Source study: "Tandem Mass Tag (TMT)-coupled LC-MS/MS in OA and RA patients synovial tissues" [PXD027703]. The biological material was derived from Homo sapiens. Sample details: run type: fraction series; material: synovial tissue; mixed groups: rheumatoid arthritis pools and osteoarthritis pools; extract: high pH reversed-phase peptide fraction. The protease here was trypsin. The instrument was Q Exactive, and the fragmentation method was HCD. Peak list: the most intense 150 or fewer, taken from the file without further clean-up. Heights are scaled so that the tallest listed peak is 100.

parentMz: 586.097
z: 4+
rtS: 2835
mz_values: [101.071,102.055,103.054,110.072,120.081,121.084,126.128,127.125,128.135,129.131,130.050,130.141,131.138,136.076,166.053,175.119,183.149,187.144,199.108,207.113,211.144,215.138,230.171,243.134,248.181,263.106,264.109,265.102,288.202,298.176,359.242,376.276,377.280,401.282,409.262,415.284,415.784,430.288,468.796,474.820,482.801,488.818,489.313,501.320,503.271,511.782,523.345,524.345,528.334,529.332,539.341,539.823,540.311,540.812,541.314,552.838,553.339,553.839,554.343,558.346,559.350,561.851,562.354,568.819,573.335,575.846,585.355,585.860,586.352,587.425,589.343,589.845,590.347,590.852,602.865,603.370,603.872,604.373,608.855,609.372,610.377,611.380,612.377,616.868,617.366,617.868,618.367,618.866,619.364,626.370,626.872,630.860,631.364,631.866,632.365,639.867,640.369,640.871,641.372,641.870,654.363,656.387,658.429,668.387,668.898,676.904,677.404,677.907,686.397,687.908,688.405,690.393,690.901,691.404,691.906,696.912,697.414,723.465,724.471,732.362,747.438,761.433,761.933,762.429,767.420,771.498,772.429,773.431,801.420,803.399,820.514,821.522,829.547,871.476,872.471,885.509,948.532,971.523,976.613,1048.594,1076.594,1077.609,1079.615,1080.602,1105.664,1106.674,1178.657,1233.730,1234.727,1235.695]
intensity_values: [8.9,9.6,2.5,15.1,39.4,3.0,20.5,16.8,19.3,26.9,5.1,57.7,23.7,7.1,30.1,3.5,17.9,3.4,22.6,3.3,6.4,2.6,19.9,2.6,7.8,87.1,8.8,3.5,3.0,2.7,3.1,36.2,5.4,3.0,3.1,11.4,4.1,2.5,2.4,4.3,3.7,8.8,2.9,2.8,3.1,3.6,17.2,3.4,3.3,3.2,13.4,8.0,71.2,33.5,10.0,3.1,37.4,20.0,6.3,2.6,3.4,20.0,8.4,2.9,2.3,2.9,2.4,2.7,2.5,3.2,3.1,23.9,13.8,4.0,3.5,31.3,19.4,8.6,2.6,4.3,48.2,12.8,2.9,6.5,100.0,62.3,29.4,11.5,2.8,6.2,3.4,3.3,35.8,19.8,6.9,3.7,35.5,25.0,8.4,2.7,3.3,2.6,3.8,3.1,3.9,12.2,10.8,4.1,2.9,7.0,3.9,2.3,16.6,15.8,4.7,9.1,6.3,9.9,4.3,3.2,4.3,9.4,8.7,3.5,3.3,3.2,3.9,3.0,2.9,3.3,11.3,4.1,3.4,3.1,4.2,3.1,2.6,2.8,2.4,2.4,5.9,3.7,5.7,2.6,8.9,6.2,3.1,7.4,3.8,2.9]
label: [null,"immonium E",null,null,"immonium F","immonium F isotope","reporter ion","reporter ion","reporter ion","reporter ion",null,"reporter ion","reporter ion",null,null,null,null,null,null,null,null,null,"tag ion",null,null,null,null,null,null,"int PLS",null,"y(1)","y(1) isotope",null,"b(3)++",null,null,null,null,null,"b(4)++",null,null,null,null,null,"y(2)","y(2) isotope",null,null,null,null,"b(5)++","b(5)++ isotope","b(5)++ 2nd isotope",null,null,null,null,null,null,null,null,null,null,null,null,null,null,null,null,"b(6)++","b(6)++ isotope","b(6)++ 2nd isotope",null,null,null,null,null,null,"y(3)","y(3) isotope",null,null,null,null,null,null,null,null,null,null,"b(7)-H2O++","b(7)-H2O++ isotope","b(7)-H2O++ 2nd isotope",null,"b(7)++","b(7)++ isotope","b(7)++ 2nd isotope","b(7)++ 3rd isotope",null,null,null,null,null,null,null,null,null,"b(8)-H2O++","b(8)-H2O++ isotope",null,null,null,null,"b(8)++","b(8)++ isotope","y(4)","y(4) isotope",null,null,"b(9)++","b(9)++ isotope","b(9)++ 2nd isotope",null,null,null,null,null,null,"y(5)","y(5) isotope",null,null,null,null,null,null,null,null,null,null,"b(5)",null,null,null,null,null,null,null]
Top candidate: [TMT6plex]-K[TMT6plex]ETFDVTLEPLSFK[TMT6plex]
Certainty: very strong
Modifications: a TMT 6/10/11-plex tag on the N-terminus, a TMT 6/10/11-plex tag on K1 and a TMT 6/10/11-plex tag on K14
Elemental formula: C101[13C]12H180N19[15N]3O30
Calculated monoisotopic mass: 2340.3549 Da
Species: Homo sapiens
Neutral mass: 2340.359 Da
Order taken from the database: K1-T3